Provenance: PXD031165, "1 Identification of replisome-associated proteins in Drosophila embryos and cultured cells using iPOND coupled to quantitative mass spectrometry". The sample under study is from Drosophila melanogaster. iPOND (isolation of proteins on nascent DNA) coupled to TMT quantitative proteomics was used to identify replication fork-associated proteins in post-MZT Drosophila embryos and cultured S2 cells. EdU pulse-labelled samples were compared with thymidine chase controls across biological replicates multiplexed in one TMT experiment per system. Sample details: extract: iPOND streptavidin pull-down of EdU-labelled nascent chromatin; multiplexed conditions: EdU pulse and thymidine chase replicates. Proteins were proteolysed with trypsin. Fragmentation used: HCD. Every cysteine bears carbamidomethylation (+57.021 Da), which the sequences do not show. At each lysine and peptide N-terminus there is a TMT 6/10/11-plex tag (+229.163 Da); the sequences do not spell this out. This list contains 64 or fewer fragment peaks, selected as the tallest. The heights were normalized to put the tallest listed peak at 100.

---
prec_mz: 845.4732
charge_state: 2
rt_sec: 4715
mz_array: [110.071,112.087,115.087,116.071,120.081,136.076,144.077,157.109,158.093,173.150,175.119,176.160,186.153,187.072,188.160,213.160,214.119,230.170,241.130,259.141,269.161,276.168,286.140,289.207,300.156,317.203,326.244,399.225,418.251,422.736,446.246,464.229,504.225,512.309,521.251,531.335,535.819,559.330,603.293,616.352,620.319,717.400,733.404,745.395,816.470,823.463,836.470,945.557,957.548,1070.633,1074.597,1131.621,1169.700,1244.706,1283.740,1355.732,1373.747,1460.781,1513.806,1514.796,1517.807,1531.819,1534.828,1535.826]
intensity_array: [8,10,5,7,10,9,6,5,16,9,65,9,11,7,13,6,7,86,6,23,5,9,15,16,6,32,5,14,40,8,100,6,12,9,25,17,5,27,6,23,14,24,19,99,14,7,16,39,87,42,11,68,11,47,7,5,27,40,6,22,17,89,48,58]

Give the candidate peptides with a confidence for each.
SEIGEVLLVGGMTR
Reliability: 99%
Alternative assignments: -

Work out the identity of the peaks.
446.246	b(2)
745.395	b(5)
957.548	b(7)
230.170	whole tag
1131.621	y(11)
175.119	y(1)
1244.706	y(12)
1070.633	b(8)
418.251	a(2)
945.557	y(9)
317.203	b(1)
1373.747	y(13)
559.330	b(3)
521.251	y(5)
717.400	a(5)
259.141	y(2)-NH3
616.352	b(4)
733.404	y(7)
531.335	a(3)
289.207	a(1)
836.470	prec-H2O²⁺
158.093	y(1)-NH3
286.140	GEV internal
620.319	y(6)
399.225	IGEV internal
504.225	y(5)-NH3
1169.700	b(9)
1074.597	y(10)
112.087	imm R-NH3
276.168	y(2)
187.072	GE internal
214.119	VGG internal
1283.740	b(11)
603.293	y(6)-NH3
300.156	EIG internal
464.229	y(4)
213.160	VL internal
326.244	VLL internal
1355.732	y(13)-H2O
157.109	y(1)-H2O

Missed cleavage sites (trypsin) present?
No missed cleavages.

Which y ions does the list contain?
y1, y2, y4, y5, y6, y7, y9, y10, y11, y12 and y13.